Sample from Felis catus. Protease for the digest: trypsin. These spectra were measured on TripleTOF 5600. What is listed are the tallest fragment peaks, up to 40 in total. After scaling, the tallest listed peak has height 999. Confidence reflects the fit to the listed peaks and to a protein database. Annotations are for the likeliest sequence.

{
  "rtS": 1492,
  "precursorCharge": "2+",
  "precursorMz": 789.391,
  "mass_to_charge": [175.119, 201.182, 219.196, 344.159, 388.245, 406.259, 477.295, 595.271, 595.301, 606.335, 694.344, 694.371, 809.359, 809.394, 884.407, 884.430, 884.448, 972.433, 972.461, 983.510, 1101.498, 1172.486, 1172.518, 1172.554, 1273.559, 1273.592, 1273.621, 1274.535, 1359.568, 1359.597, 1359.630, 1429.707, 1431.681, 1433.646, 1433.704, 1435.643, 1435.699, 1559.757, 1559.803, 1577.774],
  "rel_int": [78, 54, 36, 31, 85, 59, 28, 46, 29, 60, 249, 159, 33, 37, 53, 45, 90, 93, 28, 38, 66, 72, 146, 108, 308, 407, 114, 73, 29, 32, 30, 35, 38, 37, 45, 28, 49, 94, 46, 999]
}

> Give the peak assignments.
175.119 = y1 | 694.344 = y6 | 809.394 = y7 | 972.433 = y8 | 1101.498 = y9 | 1172.518 = y10 | 406.259 = b1 | 477.295 = b2 | 606.335 = b3 | 884.430 = b5 | 983.510 = b6 | 344.159 = y3-NH3 | 1577.774 = precursor

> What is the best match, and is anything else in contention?
1. [+304.2054]-TAEYDVAYGER (near certain, 99%)

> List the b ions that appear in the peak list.
b1, b2, b3, b5 and b6.

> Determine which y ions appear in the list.
y1, y6, y7, y8, y9 and y10.

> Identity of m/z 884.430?
mz=884.430; ion=b5; description=the first 5 residues (TAEYD), charge 1+